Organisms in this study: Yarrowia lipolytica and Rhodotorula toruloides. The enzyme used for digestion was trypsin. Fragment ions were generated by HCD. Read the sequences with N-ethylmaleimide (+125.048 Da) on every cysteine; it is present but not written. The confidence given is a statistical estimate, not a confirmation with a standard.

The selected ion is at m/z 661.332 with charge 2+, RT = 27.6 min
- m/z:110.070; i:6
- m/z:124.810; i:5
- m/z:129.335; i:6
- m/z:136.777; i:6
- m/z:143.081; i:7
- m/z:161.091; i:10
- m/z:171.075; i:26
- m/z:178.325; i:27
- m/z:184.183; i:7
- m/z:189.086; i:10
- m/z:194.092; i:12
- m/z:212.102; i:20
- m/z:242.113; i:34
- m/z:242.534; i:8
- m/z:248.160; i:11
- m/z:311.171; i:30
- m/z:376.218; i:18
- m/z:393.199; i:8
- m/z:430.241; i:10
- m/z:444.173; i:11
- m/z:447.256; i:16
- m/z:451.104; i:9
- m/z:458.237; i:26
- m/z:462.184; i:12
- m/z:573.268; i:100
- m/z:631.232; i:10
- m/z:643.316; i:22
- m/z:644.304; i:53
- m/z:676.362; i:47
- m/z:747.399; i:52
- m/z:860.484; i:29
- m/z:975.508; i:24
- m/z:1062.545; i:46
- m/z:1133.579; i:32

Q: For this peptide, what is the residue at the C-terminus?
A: Lysine, K.

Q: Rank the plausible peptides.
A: STASDLATQAQTK (0.99)

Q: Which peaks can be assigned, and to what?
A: a2 (161.091) | b2-H2O (171.075) | b2 (189.086) | b3-H2O (242.113) | y2 (248.160) | y3 (376.218) | b5-H2O (444.173) | y4 (447.256) | b5 (462.184) | y6 (676.362) | y7 (747.399) | y8 (860.484) | y9 (975.508) | y10 (1062.545) | y11 (1133.579)

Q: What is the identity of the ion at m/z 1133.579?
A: The signal at m/z 1133.579 is annotated y11: the last 11 residues (ASDLATQAQTK), charge 1+.

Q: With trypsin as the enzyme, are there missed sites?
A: No site was missed.

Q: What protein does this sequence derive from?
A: FGENESH: predicted gene_6.421 protein (FGENESH: predicted gene_6.421, A0A0K3CFA6, Rhodotorula toruloides), residues 305 to 317 (not unique: other genes encoding it, 1).

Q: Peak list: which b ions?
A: b2 and b5.